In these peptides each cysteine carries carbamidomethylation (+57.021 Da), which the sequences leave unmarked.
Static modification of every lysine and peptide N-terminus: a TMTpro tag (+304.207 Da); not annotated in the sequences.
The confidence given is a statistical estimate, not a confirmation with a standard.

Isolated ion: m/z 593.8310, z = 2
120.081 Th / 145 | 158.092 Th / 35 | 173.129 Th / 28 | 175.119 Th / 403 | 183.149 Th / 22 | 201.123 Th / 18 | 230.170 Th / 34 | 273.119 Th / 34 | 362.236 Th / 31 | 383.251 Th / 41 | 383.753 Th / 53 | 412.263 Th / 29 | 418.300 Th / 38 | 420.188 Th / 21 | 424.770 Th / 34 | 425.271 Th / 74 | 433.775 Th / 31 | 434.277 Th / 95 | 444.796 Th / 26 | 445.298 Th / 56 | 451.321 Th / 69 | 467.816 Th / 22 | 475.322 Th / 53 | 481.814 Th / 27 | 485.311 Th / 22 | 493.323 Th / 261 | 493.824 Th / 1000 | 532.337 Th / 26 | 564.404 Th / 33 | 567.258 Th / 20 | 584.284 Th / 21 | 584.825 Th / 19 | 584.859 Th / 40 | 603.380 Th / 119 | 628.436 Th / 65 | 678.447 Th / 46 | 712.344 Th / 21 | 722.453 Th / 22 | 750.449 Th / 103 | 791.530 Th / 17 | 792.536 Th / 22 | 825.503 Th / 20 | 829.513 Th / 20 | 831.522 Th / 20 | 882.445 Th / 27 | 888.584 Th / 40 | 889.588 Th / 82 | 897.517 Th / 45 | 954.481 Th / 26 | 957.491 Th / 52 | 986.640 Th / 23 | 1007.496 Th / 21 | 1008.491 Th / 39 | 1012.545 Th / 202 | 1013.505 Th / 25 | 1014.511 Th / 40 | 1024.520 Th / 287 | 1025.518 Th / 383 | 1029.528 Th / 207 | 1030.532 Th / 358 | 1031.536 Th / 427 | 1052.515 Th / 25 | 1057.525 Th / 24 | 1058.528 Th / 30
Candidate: GIQFFDR
Certainty: 99%
Modifications: only the fixed ones | Precursor mass error: +0.6 ppm | Explained intensity: 23% | Backbone bonds with an ion: 6 of 6 | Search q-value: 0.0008 | Observed mass: 1185.647 Da | Order taken from the database: none
Annotated peaks: y1 +R 175.12 | y4 +FFD 584.28 | y5 +Q 712.34 | b1 +G 362.24 | b2 +I 475.32 | b3 +Q 603.38 | b4 +F 750.45 | b5 +F 897.52 | b6 +D 1012.55 | y1-NH3 158.09 | y2-NH3 273.12 | y3-NH3 420.19 | y4-NH3 567.26 | a4 722.45 | precursor-H2O++ 584.83 | imm F 120.08

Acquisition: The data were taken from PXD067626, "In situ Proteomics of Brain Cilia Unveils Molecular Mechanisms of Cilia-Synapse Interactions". Derived from Mus musculus. The sample: extract: streptavidin-enriched biotinylated proteins; fraction: fraction 8. Proteins were subjected to digestion with trypsin. The method of fragmentation was HCD.